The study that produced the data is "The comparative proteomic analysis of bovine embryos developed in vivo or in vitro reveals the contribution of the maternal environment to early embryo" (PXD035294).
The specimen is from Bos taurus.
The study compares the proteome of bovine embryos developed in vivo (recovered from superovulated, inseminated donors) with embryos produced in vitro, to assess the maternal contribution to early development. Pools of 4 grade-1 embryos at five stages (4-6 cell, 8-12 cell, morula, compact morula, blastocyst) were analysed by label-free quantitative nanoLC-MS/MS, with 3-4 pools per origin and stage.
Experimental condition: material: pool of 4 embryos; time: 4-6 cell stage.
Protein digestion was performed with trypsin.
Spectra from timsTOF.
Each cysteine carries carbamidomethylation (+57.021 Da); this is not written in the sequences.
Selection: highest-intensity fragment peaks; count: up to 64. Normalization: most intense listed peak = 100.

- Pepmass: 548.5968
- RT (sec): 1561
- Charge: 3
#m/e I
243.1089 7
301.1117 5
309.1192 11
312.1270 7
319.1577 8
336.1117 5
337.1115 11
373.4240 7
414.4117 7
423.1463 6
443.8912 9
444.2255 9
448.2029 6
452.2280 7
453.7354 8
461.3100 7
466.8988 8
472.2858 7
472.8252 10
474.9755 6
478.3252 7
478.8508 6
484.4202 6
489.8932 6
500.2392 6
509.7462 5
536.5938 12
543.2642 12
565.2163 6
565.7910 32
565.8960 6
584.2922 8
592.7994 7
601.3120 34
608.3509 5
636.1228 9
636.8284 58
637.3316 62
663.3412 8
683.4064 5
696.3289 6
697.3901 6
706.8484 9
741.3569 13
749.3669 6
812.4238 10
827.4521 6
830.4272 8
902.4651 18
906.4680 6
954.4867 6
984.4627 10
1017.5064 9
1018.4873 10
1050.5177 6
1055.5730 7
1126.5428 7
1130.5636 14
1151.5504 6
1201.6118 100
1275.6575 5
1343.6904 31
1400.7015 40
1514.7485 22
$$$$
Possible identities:
  ENGAAALDGRLQEGDK (confidence 0.90)
Mods: none; Elemental formula: C66H110N22O27; Calculated monoisotopic mass: 1642.7911 Da; Precursor mass error: -13.7 ppm; Backbone bonds with an ion: 10 of 15; From protein: Synaptojanin-2-binding protein (SYNJ2BP, Q3T0C9); Location: 49-64; Taxon: Bos taurus; Order not shown by the fragments: G9-Q12, G14-K16
Annotated peaks: [(319.1577, "y(3)"), (448.2029, "y(4)"), (902.4651, "y(8)"), (1017.5064, "y(9)"), (1130.5636, "y(10)"), (565.7910, "y(10)++"), (1201.6118, "y(11)"), (601.3120, "y(11)++"), (636.8284, "y(12)++"), (1343.6904, "y(13)"), (1400.7015, "y(14)"), (1514.7485, "y(15)"), (301.1117, "b(3)"), (827.4521, "y(7)-H2O"), (500.2392, "y(9)-H2O++"), (592.7994, "y(11)-NH3++"), (663.3412, "y(13)-H2O++"), (749.3669, "y(15)-NH3++"), (1050.5177, "b(11)-H2O"), (243.1089, "int. NGA"), (637.3316, "y(12)++ isotope")]